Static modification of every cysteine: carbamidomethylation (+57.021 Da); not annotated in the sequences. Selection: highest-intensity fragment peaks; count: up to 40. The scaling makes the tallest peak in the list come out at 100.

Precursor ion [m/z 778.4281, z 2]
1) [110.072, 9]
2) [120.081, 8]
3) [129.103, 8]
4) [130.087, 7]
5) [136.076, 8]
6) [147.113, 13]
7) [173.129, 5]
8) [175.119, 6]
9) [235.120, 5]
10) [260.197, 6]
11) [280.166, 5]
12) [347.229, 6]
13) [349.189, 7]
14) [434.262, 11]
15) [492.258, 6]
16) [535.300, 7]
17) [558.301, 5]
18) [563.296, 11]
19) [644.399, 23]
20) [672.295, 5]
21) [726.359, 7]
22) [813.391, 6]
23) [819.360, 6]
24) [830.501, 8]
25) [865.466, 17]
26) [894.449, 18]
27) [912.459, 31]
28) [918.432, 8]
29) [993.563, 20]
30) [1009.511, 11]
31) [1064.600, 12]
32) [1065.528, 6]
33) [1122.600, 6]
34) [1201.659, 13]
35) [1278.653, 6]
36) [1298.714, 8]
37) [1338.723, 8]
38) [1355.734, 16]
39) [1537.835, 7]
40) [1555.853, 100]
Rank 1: SLGPHAYSVPISSIK (prob. 99%)
Backbone bonds with an ion: 13 of 14
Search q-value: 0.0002
Source protein: Actinorhodin polyketide putative beta-ketoacyl synthase 1 (SRIMR7_02395, A0ABY3YSM3)
Location: 331-345
Peak annotations: 110.07 -> imm H | 129.10 -> y1-H2O | 130.09 -> y1-NH3 | 136.08 -> imm Y | 147.11 -> y1 | 173.13 -> a2 | 235.12 -> internal PH | 260.20 -> y2 | 347.23 -> y3 | 434.26 -> y4 | 492.26 -> b5 | 535.30 -> a6 | 563.30 -> b6 | 644.40 -> y6 | 726.36 -> b7 | 813.39 -> b8 | 830.50 -> y8 | 894.45 -> b9-H2O | 912.46 -> b9 | 993.56 -> y9 | 1009.51 -> b10 | 1064.60 -> y10 | 1122.60 -> b11 | 1201.66 -> y11 | 1278.65 -> b13-H2O | 1298.71 -> y12 | 1355.73 -> y13 | 1555.85 -> p

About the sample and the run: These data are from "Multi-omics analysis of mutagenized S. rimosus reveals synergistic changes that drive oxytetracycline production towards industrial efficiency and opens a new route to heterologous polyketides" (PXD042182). Source organism: Streptomyces rimosus subsp. rimosus. Sample details: material: cells. Cleavage enzyme: trypsin. MS used: Q Exactive HF. Fragment m/z values are singly charged equivalents where a charge could be assigned, and as recorded otherwise.